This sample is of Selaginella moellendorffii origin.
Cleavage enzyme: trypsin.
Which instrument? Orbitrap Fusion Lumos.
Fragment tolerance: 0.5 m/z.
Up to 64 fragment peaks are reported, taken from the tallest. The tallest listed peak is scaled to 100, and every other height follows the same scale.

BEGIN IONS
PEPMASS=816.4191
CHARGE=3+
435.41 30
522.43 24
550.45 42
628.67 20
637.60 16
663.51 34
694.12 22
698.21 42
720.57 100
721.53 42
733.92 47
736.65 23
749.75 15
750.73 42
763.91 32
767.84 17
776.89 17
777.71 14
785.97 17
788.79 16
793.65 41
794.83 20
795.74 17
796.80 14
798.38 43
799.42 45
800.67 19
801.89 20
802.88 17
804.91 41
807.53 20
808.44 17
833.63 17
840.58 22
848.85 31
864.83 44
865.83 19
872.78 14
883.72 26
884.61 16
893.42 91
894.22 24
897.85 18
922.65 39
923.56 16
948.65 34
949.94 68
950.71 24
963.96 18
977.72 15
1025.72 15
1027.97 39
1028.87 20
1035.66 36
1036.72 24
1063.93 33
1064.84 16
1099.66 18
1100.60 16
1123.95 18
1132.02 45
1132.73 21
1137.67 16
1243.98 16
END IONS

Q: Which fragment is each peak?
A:
y3 +PYR: 435.41
y4 +D: 550.45
y5 +I: 663.51
y6 +G: 720.57
y7 +L: 833.63
y8 +D: 948.65
y16++: 897.85
y18++ +PY: 1027.97
b7: 883.72
b9 +AA: 1025.72
b11++ +TM[Oxidation]: 637.60
b12++ +L: 694.12
b13++ +L: 750.73
b15++ +DL: 864.83
b16++ +G: 893.42
b17++ +I: 949.94
b11-H2O++: 628.67
y6 isotope: 721.53
b7 isotope: 884.61

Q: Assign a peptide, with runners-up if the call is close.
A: VFFPYTQAATM[Oxidation]LLDLGIDPYR [0.99]

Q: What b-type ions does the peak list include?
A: b7, b9, b11, b12, b13, b15, b16 and b17.